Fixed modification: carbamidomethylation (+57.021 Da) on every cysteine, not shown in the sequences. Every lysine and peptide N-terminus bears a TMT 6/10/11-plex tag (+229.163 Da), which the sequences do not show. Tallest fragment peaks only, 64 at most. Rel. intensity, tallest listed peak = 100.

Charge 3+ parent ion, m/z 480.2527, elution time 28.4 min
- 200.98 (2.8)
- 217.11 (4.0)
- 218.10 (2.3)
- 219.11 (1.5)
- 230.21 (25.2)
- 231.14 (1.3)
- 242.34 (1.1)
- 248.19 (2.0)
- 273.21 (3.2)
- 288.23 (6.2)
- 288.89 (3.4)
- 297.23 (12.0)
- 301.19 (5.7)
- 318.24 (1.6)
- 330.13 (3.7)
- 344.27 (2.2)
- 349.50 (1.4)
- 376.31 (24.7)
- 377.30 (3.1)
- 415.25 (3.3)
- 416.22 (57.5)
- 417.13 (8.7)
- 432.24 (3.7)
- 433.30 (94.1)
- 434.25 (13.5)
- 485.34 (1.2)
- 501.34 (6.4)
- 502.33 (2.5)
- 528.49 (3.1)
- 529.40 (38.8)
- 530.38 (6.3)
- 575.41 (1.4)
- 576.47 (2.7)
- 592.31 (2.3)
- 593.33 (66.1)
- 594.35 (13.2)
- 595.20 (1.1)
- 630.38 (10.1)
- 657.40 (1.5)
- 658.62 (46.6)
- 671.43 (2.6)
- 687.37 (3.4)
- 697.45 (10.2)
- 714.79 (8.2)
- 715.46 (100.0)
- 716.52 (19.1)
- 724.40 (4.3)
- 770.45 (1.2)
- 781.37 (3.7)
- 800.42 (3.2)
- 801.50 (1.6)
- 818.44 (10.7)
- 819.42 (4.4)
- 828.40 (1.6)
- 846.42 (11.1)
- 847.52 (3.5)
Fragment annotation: 376.31 [y1]; 433.30 [y2]; 593.33 [y3]; 297.23 [y3^2+]; 724.40 [y4]; 781.37 [y5]; 301.19 [b1]; 416.22 [b2]; 529.40 [b3]; 715.46 [b5]; 846.42 [b6]; 697.45 [b5-H2O]; 273.21 [a1]; 501.34 [a3]; 630.38 [a4]; 818.44 [a6]; 377.30 [y1 isotope]; 417.13 [b2 isotope]; 434.25 [y2 isotope]; 530.38 [b3 isotope]; 594.35 [y3 isotope]; 716.52 [b5 isotope]; 847.52 [b6 isotope]
Rank 1: ADLEGMCGK [very high, 99%]
Molecular formula: C54[13C]8H105N13[15N]2O19S2; Monoisotopic mass: 1437.7362 Da; Precursor error: +0.1 ppm; Cleavages seen: 8 of 8; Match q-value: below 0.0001; Protein match: Xanthine dehydrogenase/oxidase (Xdh, Q00519); Position in protein: 532-540; Taxon: Mus musculus

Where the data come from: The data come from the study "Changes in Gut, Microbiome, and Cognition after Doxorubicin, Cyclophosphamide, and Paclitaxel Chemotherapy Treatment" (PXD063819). This one is from Mus musculus. Mice were treated with chemotherapy (doxorubicin, cyclophosphamide and paclitaxel) to relate intestinal inflammation, gut microbiome changes and cognitive changes. Proteins were quantified in one TMT multiplex combining treated and control samples, split into basic-pH super-fractions. The peptides result from digestion with trypsin. Spectra from Orbitrap Eclipse. The fragment scans are low resolution (about ±0.5 m/z).